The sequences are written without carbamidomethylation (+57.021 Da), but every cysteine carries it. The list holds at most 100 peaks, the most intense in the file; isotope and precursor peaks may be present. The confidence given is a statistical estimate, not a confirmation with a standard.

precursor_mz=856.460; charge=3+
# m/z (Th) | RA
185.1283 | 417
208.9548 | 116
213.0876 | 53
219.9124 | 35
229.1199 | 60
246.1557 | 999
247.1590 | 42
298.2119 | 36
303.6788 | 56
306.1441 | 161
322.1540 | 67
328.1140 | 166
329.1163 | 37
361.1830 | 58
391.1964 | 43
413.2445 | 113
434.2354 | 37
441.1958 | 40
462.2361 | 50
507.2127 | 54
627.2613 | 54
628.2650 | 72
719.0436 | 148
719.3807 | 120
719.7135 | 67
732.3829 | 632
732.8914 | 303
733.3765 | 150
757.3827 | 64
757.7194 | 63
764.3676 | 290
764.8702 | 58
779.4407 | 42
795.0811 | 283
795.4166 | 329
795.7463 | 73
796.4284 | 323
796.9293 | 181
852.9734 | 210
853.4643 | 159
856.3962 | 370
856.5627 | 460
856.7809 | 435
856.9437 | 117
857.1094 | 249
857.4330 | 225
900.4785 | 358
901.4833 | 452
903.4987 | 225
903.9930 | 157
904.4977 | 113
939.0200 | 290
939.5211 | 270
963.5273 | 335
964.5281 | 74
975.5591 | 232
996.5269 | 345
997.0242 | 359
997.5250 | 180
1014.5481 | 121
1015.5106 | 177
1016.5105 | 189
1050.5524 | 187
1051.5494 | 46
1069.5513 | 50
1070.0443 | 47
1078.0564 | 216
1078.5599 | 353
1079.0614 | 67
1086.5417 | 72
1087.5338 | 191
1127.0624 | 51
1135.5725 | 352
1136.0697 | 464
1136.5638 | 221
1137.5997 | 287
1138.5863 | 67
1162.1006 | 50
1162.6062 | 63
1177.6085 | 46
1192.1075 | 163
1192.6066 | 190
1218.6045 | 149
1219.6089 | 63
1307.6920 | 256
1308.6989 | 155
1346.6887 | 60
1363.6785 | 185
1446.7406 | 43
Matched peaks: [(246.1557, "y2+"), (361.1830, "y3+"), (732.3829, "y14++"), (852.9734, "y16++"), (903.4987, "y17++"), (939.0200, "y18++"), (996.5269, "y19++"), (1078.0564, "y20++"), (1135.5725, "y21++"), (757.3827, "y21+++"), (1192.1075, "y22++"), (795.0811, "y22+++"), (185.1283, "b2+"), (298.2119, "b3+"), (1446.7406, "y14-NH3+"), (1069.5513, "y20-NH3++"), (1127.0624, "y21-NH3++"), (229.1199, "internal-ID"), (247.1590, "y2+ 13C"), (732.8914, "y14++ 13C"), (757.7194, "y21+++ 13C"), (795.4166, "y22+++ 13C"), (795.7463, "y22+++ 13C2"), (903.9930, "y17++ 13C"), (904.4977, "y17++ 13C2"), (939.5211, "y18++ 13C"), (997.0242, "y19++ 13C"), (997.5250, "y19++ 13C2"), (1070.0443, "y20-NH3++ 13C"), (1078.5599, "y20++ 13C"), (1079.0614, "y20++ 13C2"), (1136.0697, "y21++ 13C"), (1136.5638, "y21++ 13C2"), (1192.6066, "y22++ 13C")]
Sequence: ALIDYDATLKPSLSSAGFVTRDAR - probable, 90%
Modifications: none; Theoretical neutral mass: 2566.3391 Da; Intensity explained: 48%; Bond coverage: 10 of 23; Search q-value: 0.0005; Measured neutral mass: 2566.358 Da; Order not shown by the fragments: A1-L2, L9-K10, P11-R21, A23-R24
Apparently also in the isolation window: AAYVGLSSPYGTVTLGR/2 at m/z 856.46, with b3+ 306.1441, b5+ 462.2361, y9+ 963.5273, y10+ 1050.5524, y13+ 1307.6920

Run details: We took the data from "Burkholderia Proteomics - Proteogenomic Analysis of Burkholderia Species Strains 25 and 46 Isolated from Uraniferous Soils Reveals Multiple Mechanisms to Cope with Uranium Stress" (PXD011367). The sample was prepared from Burkholderia sp. H5.7(2011). Sample details: strain: SRS-46; genome: SAMN08567954; material: cells; treatment: untreated (no uranium); dose: 0 µM uranium; time: 1 day; medium: 4 M medium with 0.04% yeast extract. Proteins were cut into peptides with trypsin. Source instrument: Q Exactive.